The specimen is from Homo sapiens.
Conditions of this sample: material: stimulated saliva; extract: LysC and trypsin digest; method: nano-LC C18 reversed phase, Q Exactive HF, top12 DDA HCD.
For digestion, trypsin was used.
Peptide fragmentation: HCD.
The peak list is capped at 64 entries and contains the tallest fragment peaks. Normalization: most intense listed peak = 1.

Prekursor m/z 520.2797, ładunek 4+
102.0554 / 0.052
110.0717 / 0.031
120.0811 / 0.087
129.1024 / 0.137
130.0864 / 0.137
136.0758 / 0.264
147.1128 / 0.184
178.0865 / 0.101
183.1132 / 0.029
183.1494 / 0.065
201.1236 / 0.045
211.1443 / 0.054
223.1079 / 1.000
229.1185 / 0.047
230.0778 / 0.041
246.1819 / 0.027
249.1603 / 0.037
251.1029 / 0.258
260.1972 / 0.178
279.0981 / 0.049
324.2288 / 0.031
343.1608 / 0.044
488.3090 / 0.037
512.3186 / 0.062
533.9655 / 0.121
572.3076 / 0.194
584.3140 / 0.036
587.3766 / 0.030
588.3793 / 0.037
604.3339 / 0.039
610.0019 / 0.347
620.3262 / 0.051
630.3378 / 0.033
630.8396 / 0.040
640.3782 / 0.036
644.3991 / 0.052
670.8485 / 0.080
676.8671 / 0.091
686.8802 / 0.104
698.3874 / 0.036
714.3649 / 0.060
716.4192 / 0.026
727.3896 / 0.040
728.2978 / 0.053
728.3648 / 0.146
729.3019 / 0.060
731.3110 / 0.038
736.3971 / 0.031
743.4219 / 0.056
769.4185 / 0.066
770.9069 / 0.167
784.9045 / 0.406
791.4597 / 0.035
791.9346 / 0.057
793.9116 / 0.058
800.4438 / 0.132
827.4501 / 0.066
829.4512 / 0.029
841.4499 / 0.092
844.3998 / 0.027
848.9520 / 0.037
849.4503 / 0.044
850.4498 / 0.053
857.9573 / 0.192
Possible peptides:
- SYLDNILGERGRLDSELK, probability 90%
Mods: none; Formula: C89H148N26O31; Backbone bonds with an ion: 8 of 17; From protein: Keratin, type II cytoskeletal 3 (KRT3, P12035); Taxon: Homo sapiens; Order taken from the database: S1-Y2, G8-E16
Peak identities: 147.1128 -> y1; 260.1972 -> y2; 630.3378 -> y11^2; 686.8802 -> y12^2; 743.4219 -> y13^2; 800.4438 -> y14^2; 533.9655 -> y14^3; 857.9573 -> y15^2; 572.3076 -> y15^3; 610.0019 -> y16^3; 251.1029 -> b2; 129.1024 -> y1-H2O; 130.0864 -> y1-NH3; 791.9346 -> y14-NH3^2; 848.9520 -> y15-H2O^2; 849.4503 -> y15-NH3^2; 223.1079 -> a2; 201.1236 -> internal LD-CO; 229.1185 -> internal LD; 230.0778 -> internal DN; 343.1608 -> internal LDN; 102.0554 -> imm E; 136.0758 -> imm Y; 630.8396 -> y11^2 isotope